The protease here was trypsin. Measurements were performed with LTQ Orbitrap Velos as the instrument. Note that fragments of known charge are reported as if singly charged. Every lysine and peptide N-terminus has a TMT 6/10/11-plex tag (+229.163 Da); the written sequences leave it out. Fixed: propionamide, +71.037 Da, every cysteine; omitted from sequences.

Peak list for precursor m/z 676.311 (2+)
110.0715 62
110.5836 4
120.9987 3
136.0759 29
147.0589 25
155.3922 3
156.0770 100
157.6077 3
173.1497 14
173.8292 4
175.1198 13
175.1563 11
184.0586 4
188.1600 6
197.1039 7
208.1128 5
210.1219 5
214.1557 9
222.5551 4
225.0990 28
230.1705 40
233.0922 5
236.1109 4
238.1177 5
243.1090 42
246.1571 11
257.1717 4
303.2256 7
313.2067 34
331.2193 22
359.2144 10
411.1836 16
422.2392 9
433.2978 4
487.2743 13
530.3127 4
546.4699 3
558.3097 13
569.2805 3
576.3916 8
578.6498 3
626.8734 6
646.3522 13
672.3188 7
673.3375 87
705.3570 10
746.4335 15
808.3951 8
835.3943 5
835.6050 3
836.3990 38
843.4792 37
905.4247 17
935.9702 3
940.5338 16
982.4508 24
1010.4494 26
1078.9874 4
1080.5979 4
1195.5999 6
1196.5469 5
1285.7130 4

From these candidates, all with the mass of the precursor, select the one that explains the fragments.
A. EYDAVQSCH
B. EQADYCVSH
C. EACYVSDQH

The answer is EQADYCVSH, option B.

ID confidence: 0.99
Assignments: immonium H 110.0715 | immonium Y 136.0759 | y1 156.0770 | y2-H2O 225.0990 | whole tag 230.1705 | y2 243.1090 | a1 331.2193 | b1 359.2144 | b2 487.2743 | a3 530.3127 | b3 558.3097 | b4 673.3375 | b5 836.3990 | a6 982.4508 | b6 1010.4494 | b8 1196.5469